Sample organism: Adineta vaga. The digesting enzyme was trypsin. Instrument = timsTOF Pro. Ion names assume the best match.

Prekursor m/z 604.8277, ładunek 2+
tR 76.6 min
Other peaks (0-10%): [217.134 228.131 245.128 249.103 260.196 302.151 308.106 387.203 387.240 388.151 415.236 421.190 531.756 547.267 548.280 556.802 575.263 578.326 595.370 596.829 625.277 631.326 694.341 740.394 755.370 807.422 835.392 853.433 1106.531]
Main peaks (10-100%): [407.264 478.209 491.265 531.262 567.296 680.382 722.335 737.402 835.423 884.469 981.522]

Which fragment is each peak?
y2 +IK	260.196
y3 +F	407.264
y4 +C(cam)	567.296
y5 +L	680.382
y6 +G	737.402
y7 +F	884.469
y8 +P	981.522
y8^2	491.265
y9^2 +N	548.280
b2 +LN	228.131
PF-CO internal	217.134
PF internal	245.128
PFG internal	302.151
C(cam)F internal	308.106
PFGL internal	415.236
LC(cam)F internal	421.190
FGLC(cam) internal	478.209
PFGLC(cam) internal	575.263
PFGLC(cam)F internal	722.335

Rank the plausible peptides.
LNPFGLC(cam)FIK
Posterior probability: 0.99
Competing matches: nothing close

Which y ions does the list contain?
y2, y3, y4, y5, y6, y7, y8 and y9.

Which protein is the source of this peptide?
Uncharacterized protein (EDS130_LOCUS36460, A0A815LQG4, Adineta ricciae), residues 247 to 256.

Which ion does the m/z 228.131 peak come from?
The ion at m/z 228.131 is b2, corresponding to the first 2 residues (LN), charge 1+.